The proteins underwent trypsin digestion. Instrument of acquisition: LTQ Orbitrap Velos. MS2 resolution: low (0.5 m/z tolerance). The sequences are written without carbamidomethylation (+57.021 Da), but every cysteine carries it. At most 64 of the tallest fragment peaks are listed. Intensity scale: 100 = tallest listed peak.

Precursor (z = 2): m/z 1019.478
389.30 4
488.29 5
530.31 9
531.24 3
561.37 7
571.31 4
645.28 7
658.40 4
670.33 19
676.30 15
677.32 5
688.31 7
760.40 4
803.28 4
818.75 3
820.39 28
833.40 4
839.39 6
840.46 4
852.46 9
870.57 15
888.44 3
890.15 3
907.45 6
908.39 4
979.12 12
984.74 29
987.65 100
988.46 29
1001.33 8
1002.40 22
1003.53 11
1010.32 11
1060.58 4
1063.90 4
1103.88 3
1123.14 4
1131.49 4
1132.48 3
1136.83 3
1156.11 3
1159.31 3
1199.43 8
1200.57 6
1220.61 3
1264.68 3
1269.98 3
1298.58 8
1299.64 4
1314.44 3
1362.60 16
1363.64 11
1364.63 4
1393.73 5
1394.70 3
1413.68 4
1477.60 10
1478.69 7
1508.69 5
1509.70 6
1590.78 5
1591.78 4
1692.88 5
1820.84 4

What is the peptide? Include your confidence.
* KTAFIDYYEM(ox)DDALQAK (prob. 0.99)

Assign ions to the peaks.
m/z 530.31: y5
m/z 645.28: y6
m/z 760.40: y7
m/z 907.45: y8
m/z 1199.43: y10
m/z 1362.60: y11
m/z 1477.60: y12
m/z 1590.78: y13
m/z 561.37: b5
m/z 676.30: b6
m/z 839.39: b7
m/z 1002.40: b8
m/z 1131.49: b9
m/z 1508.69: b12
m/z 1820.84: b15
m/z 658.40: b6-H2O
m/z 1010.32: parent-H2O²⁺
m/z 531.24: y5+i
m/z 677.32: b6+i
m/z 840.46: b7+i
m/z 908.39: y8+i
m/z 1003.53: b8+i
m/z 1132.48: b9+i
m/z 1200.57: y10+i
m/z 1363.64: y11+i
m/z 1478.69: y12+i
m/z 1509.70: b12+i
m/z 1591.78: y13+i

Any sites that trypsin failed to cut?
1; cleavage was missed after K1.

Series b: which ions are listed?
b5, b6, b7, b8, b9, b12 and b15.